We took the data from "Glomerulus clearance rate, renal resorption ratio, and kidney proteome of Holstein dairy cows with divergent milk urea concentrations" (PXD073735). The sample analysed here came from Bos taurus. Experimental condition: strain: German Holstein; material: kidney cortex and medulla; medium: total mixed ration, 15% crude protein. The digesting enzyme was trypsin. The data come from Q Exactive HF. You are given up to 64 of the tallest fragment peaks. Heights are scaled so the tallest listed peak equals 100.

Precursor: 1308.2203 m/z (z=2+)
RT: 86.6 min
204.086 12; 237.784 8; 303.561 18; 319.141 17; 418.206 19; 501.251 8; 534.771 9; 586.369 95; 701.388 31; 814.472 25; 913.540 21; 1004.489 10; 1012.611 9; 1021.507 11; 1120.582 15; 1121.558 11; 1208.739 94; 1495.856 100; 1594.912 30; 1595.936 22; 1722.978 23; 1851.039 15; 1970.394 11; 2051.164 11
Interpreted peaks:
| m/z | ion |
|---|---|
| 319.141 | b3 |
| 418.206 | b4 |
| 586.369 | y6 |
| 701.388 | y7 |
| 814.472 | y8 |
| 913.540 | y9 |
| 1004.489 | b9-NH3 |
| 1012.611 | y10 |
| 1021.507 | b9 |
| 1120.582 | b10 |
| 1208.739 | y12 |
| 1495.856 | y14 |
| 1594.912 | y15 |
| 1722.978 | y16 |
| 1851.039 | y17 |
| 2051.164 | y19 |
Assignment: FGNVFSLQQVWTPVVVLN[Deamidated]GLAAVR
Confidence: 0.99
Competing matches: none in contention
Modified residues: deamidation on N18
Mass error: -0.4 ppm
Matched intensity: 84%
Cleavages seen: 13 of 23
Neutral mass: 2614.426 Da